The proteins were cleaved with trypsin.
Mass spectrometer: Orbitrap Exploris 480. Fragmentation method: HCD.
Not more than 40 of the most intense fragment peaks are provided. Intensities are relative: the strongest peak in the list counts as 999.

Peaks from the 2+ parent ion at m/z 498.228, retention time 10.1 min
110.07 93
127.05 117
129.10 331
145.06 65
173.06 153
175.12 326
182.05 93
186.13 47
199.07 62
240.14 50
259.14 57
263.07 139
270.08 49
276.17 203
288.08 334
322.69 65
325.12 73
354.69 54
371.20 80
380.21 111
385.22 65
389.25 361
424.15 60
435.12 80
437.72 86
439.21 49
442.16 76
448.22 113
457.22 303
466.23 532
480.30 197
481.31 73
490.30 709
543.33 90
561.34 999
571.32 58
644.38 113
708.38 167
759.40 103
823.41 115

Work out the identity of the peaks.
y1 at 175.12; y2 at 276.17; y3 at 389.25; y4 at 490.30; y5 at 561.34; y6 at 708.38; y6++ at 354.69; y7 at 823.41; b2 at 173.06; b3 at 288.08; b4 at 435.12; y2-NH3 at 259.14; y5-H2O at 543.33; y6-CH4SO at 644.38; y6-CH4SO++ at 322.69; y7-CH4SO at 759.40; b3-H2O at 270.08; b5-CH4SO at 442.16; a2 at 145.06; p-CH4SO++ at 466.23; DM(+15.99) internal at 263.07

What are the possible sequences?
GDDM(+15.99)ATLTR, almost certain, 99%

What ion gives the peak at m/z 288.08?
That peak, m/z 288.08, is b3: the first 3 residues (GDD), charge 1+.